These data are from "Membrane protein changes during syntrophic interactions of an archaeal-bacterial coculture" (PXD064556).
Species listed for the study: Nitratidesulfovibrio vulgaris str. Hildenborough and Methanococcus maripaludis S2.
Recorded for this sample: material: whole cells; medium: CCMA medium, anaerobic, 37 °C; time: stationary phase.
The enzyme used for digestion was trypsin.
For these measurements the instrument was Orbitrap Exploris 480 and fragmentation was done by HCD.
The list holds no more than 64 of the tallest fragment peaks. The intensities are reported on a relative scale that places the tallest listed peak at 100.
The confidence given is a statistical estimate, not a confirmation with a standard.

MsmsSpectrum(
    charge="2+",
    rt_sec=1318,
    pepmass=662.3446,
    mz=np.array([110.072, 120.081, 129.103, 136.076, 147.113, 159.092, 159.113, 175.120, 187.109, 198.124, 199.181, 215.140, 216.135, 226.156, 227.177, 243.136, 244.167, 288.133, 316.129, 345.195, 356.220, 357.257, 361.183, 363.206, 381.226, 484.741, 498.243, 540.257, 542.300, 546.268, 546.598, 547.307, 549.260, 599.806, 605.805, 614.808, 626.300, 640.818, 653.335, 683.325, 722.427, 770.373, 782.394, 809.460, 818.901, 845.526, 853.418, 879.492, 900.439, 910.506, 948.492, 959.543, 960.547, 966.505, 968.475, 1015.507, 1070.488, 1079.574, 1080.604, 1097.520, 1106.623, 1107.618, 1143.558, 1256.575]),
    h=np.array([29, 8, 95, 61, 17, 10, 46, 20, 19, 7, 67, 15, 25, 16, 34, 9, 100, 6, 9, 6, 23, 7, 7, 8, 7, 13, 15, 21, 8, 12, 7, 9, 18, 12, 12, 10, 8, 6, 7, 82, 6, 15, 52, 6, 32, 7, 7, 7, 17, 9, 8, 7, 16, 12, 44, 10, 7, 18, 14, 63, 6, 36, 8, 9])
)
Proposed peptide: LIEWVGQHADR
How sure: 99%
Competing matches: none close
Modifications: none; Molecular formula: C59H90N18O17; Monoisotopic mass: 1322.6731 Da; Bond coverage: 9 of 10; Protein match: Transcription-repair-coupling factor (mfd, Q72AT7); Protein's organism: Nitratidesulfovibrio vulgaris; Residues the ladder does not order: A9-D10
Fragment annotation: 175.120 = y1, 361.183 = y3, 498.243 = y4, 626.300 = y5, 683.325 = y6, 782.394 = y7, 968.475 = y8, 484.741 = y8++, 1097.520 = y9, 549.260 = y9++, 605.805 = y10++, 227.177 = b2, 356.220 = b3, 542.300 = b4, 540.257 = y9-H2O++, 199.181 = a2, 653.335 = prec-H2O++, 215.140 = IE-CO internal, 243.136 = IE internal, 288.133 = EW-CO internal, 316.129 = EW internal, 110.072 = immonium H, 159.092 = immonium W